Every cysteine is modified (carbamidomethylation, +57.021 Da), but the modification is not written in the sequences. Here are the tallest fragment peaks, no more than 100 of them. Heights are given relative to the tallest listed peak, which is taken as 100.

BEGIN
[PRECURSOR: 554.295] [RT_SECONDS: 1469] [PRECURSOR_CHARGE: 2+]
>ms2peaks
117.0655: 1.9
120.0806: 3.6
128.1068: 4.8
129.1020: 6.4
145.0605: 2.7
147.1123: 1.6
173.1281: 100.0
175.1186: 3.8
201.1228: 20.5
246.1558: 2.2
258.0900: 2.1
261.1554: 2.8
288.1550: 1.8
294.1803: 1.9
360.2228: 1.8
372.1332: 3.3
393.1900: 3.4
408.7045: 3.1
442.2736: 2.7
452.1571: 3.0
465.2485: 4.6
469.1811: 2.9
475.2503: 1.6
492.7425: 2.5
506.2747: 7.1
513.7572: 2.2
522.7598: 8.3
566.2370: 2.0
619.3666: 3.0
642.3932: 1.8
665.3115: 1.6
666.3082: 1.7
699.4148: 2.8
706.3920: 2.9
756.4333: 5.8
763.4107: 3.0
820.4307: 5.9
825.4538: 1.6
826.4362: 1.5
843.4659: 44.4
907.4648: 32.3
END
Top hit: TVSGGSLLM[Oxidation]AR (firm, 99%)
Modified residues: oxidation on M9 | Monoisotopic mass: 1106.5754 Da | Share of listed intensity explained: 78% | Observed mass: 1106.575 Da
Labelled peaks:
| m/z | ion |
|---|---|
| 117.07 | SG-CO internal |
| 145.06 | SG internal |
| 173.13 | a2 |
| 175.12 | y1 |
| 201.12 | b2 |
| 246.16 | y2 |
| 288.16 | b3 |
| 393.19 | y3 |
| 442.27 | y4-CH4SO |
| 506.27 | y4 |
| 642.39 | y6-CH4SO |
| 699.41 | y7-CH4SO |
| 706.39 | y6 |
| 756.43 | y8-CH4SO |
| 763.41 | y7 |
| 820.43 | y8 |
| 843.47 | y9-CH4SO |
| 907.46 | y9 |

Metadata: The sample was obtained from Homo sapiens. The study characterises the normal human urinary proteome and endogenous peptidome as a reference for biomarker discovery. Urine from six healthy individuals was separated by ultrafiltration into a protein fraction and an endogenous peptide fraction, which were each fractionated and analysed by LC-MS/MS in duplicate injections. Sample conditions: material: urine; clinical group: healthy; extract: protein fraction (ultrafiltration retentate, digested); fraction: fraction 3-5; method: LC-MS/MS, Q Exactive. Precursors were fragmented using HCD.